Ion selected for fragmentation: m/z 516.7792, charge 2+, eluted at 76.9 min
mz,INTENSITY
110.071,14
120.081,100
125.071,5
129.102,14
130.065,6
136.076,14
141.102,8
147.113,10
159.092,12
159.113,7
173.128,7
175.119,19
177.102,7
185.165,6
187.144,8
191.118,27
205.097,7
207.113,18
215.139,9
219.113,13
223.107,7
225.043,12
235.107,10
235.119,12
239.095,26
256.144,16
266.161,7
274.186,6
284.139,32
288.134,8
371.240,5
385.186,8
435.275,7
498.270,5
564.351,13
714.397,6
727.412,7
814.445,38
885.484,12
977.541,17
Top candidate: FASYYILR (high)
Calculated monoisotopic mass: 1031.5440 Da; Precursor error: -0.2 ppm; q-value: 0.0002; Taxon: Phaffia rhodozyma; Neutral mass: 1031.544 Da; Order not shown by the fragments: Y5-L7
Peak assignments:
- 120.081: imm. F
- 814.445: y6
- 191.118: a2
- 175.119: y1
- 136.076: imm. Y
- 564.351: y4
- 219.113: b2
- 885.484: y7
- 288.134: b3-H2O
- 727.412: y5

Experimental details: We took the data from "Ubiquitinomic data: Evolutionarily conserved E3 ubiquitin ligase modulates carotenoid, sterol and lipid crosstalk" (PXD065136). Taxon: Phaffia rhodozyma. Experimental condition: strain: CBS 6938; genotype: wild type; material: cells; time: 12 h culture; extract: K-ε-GG ubiquitin remnant peptide enrichment. Proteolysis: trypsin. The instrument in this experiment was Q Exactive HF-X; ions were fragmented by HCD.